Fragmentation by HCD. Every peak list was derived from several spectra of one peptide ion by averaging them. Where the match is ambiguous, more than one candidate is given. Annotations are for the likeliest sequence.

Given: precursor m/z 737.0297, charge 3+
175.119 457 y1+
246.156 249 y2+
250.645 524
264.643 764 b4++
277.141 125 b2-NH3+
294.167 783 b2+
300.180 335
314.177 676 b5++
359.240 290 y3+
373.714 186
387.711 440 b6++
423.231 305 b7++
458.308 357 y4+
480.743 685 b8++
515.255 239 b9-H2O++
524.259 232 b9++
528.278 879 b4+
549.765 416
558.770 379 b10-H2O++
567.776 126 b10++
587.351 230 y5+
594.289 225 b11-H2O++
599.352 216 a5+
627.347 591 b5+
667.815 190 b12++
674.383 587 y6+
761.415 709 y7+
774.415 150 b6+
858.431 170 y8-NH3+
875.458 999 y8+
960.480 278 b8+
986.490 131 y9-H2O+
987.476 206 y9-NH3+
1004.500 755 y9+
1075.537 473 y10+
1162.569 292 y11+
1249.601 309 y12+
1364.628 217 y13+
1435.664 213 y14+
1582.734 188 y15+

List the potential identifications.
RHPHVFADSSAENSSEVLAR (99%)

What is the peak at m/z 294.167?
For m/z 294.167, the assignment is b2+: the first 2 residues (RH), charge 1+.

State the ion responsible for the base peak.
m/z 875.458 is assigned as y8+, that is, the last 8 residues (NSSEVLAR), charge 1+.

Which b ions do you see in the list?
b2, b4, b5, b6, b7, b8, b9, b10 and b12.

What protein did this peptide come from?
Nucleoside triphosphate pyrophosphohydrolase (mazG, P0AEY3), residues 95 to 114.